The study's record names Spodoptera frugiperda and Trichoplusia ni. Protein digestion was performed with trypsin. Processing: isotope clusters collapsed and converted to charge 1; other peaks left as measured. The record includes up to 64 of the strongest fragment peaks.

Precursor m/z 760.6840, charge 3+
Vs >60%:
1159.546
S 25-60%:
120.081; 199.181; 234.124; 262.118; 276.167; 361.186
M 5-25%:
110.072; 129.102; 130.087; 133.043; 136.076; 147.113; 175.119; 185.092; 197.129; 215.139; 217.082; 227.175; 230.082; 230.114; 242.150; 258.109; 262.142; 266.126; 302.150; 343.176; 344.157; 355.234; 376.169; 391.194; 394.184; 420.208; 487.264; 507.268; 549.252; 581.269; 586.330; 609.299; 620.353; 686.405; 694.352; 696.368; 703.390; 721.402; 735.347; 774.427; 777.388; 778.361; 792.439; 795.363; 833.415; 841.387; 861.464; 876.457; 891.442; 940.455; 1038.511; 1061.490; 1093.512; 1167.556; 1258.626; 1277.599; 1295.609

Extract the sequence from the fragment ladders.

For the precursor at m/z 760.6840 in charge state 3+, the neutral mass is 2279.030 Da.

The y series is read from the C-terminus and starts from water plus a proton (19.018):
y1 175.119: +156.101 = R
y2 276.167: +101.048 = T
y3 391.194: +115.027 = D
y4 581.269: +190.075 = W(+3.99)
y5 694.352: +113.083 = L/I
y6 841.387: +147.035 = M(+15.99)
y7 940.455: +99.068 = V
MH+ exceeds the last y ion by 1339.58, corresponding to a gap, left open

Starting from a proton (1.007), the b series reads from the N-terminus:
b2 266.126: +265.119 = tentatively H + Q, order unknown
b3 394.184: +128.058 = Q
b4 507.268: +113.084 = L/I
b5 620.353: +113.085 = L/I
b6 721.402: +101.049 = T
b7 792.439: +71.037 = A

Between the cleavages of b 792.439 and y 940.455, by the precursor mass: 548.15 = a gap, left open

What the steps support is (265.119 Da)QLLTA(548.15 Da)VM[Oxidation]LW[Trp->Kynurenin]DTR; they leave the rest open. Leu and Ile weigh the same, so both are written L.

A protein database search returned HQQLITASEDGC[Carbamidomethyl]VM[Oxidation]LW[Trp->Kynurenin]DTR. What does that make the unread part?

HQ weighs 265.117, for the gap of 265.119.
SEDGC[Carbamidomethyl] weighs 548.154, for the gap of 548.15.
Whole peptide: calculated 2279.031 Da, measured 2279.030.

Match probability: 90%
Marked peaks: 276.167 -> y2; 620.353 -> b5; 507.268 -> b4; 175.119 -> y1; 110.072 -> immonium H; 694.352 -> y5; 703.390 -> b6-H2O; 841.387 -> y6; 581.269 -> y4; 777.388 -> y6-CH4SO; 266.126 -> b2; 876.457 -> y7-CH4SO; 391.194 -> y3; 774.427 -> b7-H2O; 792.439 -> b7; 376.169 -> b3-H2O; 133.043 -> immonium C(cam); 940.455 -> y7; 394.184 -> b3; 355.234 -> QLI internal; 861.464 -> b8-H2O; 721.402 -> b6; 1093.512 -> y9-CH4SO